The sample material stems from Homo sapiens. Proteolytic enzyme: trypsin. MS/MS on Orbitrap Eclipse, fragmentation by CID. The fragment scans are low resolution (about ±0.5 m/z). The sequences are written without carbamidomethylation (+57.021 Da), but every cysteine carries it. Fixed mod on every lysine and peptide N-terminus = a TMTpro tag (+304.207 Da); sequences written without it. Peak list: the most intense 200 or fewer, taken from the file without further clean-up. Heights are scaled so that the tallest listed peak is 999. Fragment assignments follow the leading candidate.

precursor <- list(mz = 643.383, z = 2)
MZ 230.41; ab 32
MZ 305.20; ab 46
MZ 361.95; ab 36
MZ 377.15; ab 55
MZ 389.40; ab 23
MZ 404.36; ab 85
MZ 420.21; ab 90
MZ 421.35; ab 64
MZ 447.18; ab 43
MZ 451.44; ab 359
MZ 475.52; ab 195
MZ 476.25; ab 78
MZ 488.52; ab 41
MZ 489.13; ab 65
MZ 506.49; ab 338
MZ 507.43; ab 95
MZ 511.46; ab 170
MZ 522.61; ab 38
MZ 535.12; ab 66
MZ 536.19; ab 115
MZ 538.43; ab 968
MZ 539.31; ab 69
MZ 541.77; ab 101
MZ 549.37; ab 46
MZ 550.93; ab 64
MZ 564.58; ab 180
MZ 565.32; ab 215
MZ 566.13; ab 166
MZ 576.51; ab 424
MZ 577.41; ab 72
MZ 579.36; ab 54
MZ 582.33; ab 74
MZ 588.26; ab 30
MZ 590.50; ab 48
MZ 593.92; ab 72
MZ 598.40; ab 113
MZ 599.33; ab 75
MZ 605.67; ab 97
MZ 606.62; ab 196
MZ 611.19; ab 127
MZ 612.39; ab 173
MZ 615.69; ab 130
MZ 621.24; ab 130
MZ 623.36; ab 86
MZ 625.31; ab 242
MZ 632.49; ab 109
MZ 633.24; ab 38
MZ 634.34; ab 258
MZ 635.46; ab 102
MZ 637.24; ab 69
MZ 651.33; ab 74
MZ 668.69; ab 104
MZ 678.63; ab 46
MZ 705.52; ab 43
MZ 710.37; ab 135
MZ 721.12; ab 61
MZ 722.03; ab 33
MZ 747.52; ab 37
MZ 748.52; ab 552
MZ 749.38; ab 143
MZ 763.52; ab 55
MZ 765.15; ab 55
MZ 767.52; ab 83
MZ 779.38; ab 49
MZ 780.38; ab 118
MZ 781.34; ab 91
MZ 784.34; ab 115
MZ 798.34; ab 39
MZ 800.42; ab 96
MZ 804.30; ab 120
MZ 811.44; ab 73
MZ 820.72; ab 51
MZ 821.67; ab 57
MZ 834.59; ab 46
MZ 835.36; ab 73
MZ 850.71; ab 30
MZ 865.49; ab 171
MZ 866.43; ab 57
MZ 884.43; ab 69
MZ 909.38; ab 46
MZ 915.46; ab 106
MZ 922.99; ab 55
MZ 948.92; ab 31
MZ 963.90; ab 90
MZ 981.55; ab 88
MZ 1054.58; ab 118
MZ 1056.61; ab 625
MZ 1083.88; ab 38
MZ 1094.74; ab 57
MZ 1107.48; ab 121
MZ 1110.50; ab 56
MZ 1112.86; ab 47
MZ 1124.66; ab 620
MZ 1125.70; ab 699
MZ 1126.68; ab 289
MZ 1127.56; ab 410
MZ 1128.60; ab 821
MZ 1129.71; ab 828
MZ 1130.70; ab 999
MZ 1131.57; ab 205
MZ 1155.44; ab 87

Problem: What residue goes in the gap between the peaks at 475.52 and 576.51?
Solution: The two peaks differ by 100.99; this matches threonine (T), residue mass 101.05.

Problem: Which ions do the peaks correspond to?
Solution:
451.44 → y1 +K
538.43 → y2 +S
710.37 → y4 +GD
475.52 → b2 +GL
576.51 → b3 +T
748.52 → b5 +GD
634.34 → p-H2O++
539.31 → y2 13C
577.41 → b3 13C
749.38 → b5 13C

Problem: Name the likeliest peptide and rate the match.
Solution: GLTGDSK
Probability correct: 0.90

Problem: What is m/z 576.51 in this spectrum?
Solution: At m/z 576.51 the ion is b3, which denotes the first 3 residues (GLT), charge 1+.

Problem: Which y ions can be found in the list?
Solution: y1, y2 and y4.